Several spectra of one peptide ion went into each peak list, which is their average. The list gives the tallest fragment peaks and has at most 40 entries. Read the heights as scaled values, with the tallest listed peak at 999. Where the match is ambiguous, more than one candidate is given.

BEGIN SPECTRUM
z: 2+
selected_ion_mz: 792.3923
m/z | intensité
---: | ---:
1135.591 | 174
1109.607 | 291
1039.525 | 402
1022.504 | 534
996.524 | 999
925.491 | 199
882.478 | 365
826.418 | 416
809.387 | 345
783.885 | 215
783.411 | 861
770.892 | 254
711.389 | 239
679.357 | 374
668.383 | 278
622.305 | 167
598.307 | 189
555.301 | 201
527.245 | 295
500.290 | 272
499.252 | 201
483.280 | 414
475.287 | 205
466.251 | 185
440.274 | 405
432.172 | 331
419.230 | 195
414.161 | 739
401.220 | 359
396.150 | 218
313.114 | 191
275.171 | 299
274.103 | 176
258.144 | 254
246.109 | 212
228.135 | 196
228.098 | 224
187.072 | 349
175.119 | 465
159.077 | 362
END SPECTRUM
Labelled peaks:
m/z 175.119: y1
m/z 440.274: y3
m/z 555.301: y4
m/z 668.383: y5
m/z 783.411: y6
m/z 882.478: y7
m/z 996.524: y8
m/z 1109.607: y9
m/z 187.072: b2
m/z 159.077: a2
m/z 783.885: p-NH3++
Peptide call: DAS(+43.01)GTINVDIDHKR
Probability: 99%
Mods: carbamylation on S3
Elemental formula: C64H106N22O25
Share of listed intensity explained: 37%
Backbone bonds with an ion: 9 of 13
Protein: Protein YgiW (ygiW, P0ADU5)
Residues: 80-93
Residues the ladder does not order: D1-A2, S3-T5, H12-K13

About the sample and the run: Sample origin: Escherichia coli. Fragmentation technique: HCD.